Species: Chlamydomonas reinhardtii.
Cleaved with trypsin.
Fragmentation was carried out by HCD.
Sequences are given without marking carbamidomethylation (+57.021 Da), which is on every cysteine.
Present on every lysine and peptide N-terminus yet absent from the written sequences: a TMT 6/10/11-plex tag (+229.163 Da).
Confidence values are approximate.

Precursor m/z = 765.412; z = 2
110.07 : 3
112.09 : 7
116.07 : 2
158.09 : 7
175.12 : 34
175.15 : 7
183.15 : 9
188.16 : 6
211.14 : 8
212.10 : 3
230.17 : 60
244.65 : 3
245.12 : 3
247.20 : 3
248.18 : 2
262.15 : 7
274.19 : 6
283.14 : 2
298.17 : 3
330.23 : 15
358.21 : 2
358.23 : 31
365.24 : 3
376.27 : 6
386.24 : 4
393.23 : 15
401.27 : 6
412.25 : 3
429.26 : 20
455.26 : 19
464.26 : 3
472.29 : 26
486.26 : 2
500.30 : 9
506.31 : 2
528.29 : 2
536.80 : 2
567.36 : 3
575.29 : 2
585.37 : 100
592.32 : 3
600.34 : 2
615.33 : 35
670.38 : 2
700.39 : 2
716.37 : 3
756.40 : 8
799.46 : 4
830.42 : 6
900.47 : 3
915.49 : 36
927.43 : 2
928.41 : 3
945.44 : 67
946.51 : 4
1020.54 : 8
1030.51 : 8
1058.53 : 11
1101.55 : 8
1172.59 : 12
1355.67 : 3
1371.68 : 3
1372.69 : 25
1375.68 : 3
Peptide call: QAADTGGDIPLSR
Confidence: 99%
Mods: only the fixed ones; Elemental formula: C61[13C]4H109N18[15N]O23; Bond coverage: 10 of 12; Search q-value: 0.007; Peptide ends: one end was not made by the enzyme
Ions assigned: 175.12 [y(1)], 262.15 [y(2)], 472.29 [y(4)], 585.37 [y(5)], 700.39 [y(6)], 915.49 [y(9)], 1030.51 [y(10)], 1101.55 [y(11)], 1172.59 [y(12)], 358.23 [b(1)], 429.26 [b(2)], 500.30 [b(3)], 615.33 [b(4)], 716.37 [b(5)], 830.42 [b(7)], 945.44 [b(8)], 1058.53 [b(9)], 158.09 [y(1)-NH3], 245.12 [y(2)-NH3], 358.21 [y(3)-NH3], 455.26 [y(4)-NH3], 567.36 [y(5)-H2O], 927.43 [b(8)-H2O], 928.41 [b(8)-NH3], 330.23 [a(1)], 401.27 [a(2)], 756.40 [precursor-H2O²⁺], 183.15 [int. IP-CO], 211.14 [int. IP], 298.17 [int. PLS], 112.09 [imm R-NH3], 230.17 [intact tag]